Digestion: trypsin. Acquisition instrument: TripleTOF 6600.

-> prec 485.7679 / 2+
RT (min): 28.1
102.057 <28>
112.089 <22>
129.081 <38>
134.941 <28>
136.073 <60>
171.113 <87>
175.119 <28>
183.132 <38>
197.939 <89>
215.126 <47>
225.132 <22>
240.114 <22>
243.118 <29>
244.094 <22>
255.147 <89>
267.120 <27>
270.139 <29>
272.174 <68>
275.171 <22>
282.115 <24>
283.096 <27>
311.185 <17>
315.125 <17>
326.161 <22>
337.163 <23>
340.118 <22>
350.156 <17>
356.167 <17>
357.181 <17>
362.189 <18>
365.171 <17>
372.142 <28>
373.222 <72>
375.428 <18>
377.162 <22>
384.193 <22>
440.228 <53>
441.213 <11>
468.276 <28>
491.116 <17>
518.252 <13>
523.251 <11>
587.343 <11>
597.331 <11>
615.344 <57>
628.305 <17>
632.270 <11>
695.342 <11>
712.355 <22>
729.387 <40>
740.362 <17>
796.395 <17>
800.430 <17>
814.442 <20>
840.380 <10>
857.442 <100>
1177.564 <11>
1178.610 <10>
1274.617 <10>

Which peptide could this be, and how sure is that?
LGANELTPR
Estimated confidence: very high, 99%

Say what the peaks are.
175.119 -> y1, 272.174 -> y2, 373.222 -> y3, 615.344 -> y5, 729.387 -> y6, 800.430 -> y7, 857.442 -> y8, 171.113 -> b2, 255.147 -> y2-NH3, 597.331 -> y5-H2O, 712.355 -> y6-NH3

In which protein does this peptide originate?
Tetrahydrodipicolinate N-succinyltransferase (Cgl1108, Q79VH2), residues 51 to 59.

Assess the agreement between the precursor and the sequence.
The theoretical m/z is 485.7694, which gives an error of -3.2 ppm.

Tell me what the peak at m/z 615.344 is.
m/z 615.344, ion y5, the last 5 residues (ELTPR), charge 1+.